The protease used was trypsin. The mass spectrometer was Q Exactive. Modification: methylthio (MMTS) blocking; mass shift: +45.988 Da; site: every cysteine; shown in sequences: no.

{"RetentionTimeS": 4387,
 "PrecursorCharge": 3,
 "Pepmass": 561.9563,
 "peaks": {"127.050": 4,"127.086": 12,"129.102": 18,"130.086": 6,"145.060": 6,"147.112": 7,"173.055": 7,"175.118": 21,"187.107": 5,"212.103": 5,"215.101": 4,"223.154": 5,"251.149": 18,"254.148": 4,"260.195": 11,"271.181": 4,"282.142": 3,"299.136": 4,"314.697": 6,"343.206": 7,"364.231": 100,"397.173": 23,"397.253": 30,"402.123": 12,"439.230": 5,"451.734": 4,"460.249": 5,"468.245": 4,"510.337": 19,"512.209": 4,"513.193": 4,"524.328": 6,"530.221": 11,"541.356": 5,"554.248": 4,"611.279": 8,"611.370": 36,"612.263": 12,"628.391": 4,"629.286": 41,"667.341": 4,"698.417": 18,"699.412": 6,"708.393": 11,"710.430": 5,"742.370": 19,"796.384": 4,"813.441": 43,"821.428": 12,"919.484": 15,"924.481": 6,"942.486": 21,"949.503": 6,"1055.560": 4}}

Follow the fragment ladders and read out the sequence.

Precursor record: m/z 561.9563 | charge 3+ | neutral mass 1682.847 Da.

The y-ion series, read from the C-terminus, with a start of 19.018 (water plus a proton):
y1 147.112: +128.094 = K
y2 260.195: +113.083 = L/I
y3 397.253: +137.058 = H
y4 510.337: +113.084 = L/I
y6 698.417: +188.080 = possibly G + M, or S + T
y7 813.441: +115.024 = D
y8 942.486: +129.045 = E
y9 1055.560: +113.074 = L/I
MH+ exceeds the last y ion by 628.29, corresponding to an open gap

b ladder from the N-terminus, baseline proton = 1.007:
b2 173.055: +172.048 = possibly D + G
b4 402.123: +229.068 = possibly D + N
b5 530.221: +128.098 = K
b6 629.286: +99.065 = V
b7 742.370: +113.084 = L/I

That gives [gap 172.048][gap 229.068]KVLED[gap 188.080]LHLK; these steps do not settle the rest. Mass does not tell L from I, so L stands for either.

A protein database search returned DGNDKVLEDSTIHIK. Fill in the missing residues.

172.048: DG, 172.048 by calculation
229.068: ND, 229.070 by calculation
188.080: ST, 188.080 by calculation
The peptide's calculated mass is 1682.848 Da.

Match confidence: almost certain
Assignments:
364.231	int IHI
813.441	y7
629.286	b6
397.253	y3
942.486	y8
510.337	y4
742.370	b7
129.102	y1-H2O
698.417	y6
251.149	int IH
402.123	b4
612.263	b6-NH3
530.221	b5
260.195	y2
611.279	b6-H2O
173.055	b2
147.112	y1
145.060	a2
924.481	y8-H2O
130.086	y1-NH3
223.154	int IH-CO
439.230	int STIH
513.193	b5-NH3
1055.560	y9
512.209	b5-H2O